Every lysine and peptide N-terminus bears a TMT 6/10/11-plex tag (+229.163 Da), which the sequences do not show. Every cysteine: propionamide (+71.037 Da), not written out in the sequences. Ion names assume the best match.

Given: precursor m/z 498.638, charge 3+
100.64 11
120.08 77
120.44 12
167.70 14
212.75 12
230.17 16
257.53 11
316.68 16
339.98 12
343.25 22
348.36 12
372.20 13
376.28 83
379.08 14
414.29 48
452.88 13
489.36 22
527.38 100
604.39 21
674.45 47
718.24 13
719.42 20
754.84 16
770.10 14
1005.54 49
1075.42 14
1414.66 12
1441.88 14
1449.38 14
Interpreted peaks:
376.28 → y1 +K
489.36 → y2 +I
604.39 → y3 +D
719.42 → y4 +D
343.25 → b1 +L
414.29 → b2 +A
527.38 → b3 +I
674.45 → b4 +F
1005.54 → b7 +TDD
120.08 → imm F
230.17 → intact tag
Matches: {"LAIFTDDIK": "99%"}
Chemical formula: C64[13C]8H118N12[15N]2O19; Intensity explained: 68%; Cleavages seen: 8 of 8; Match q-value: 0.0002; Source protein: Syntaxin-1B (Stx1b, P61264); Taxon: Mus musculus

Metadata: The sample comes from Mus musculus. The sample: material: brain myelin; mixed conditions: wild type and FA2H knockout at 6, 13 and 17 months. Protease: trypsin. The instrument used was LTQ Orbitrap Velos. These are deconvoluted peaks, so an ion of higher charge, the precursor included, can appear at its 1+ m/z.